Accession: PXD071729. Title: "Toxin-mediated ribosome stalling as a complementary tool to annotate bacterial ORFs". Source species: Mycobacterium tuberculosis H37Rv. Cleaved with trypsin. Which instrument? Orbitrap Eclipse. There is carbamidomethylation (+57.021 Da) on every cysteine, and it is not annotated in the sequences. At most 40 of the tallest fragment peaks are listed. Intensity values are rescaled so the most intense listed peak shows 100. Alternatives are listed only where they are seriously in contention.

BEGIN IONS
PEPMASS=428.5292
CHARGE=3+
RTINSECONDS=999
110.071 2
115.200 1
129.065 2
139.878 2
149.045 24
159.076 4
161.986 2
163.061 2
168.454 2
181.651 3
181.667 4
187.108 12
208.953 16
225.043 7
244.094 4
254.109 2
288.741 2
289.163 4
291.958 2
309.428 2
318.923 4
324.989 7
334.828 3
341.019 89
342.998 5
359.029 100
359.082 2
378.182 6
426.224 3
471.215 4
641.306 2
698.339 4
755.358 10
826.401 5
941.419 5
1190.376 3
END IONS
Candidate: GADVDAGGSQHNR
Confidence: high, 90%
Modified residues: none; Calculated monoisotopic mass: 1282.5650 Da; Share of listed intensity explained: 14%; Backbone bonds with an ion: 9 of 12; Source protein: Serine/threonine-protein kinase PknB (pknB, P9WI81); Location: 590-602; Protein's organism: Mycobacterium tuberculosis; Measured neutral mass: 1282.566 Da
Assigned peaks: 755.358 = y7, 378.182 = y7(2+), 826.401 = y8, 941.419 = y9, 289.163 = y2, 698.339 = y6, 244.094 = b3, 471.215 = y9(2+), 426.224 = y3, 129.065 = b2, 641.306 = y5, 110.071 = imm(H)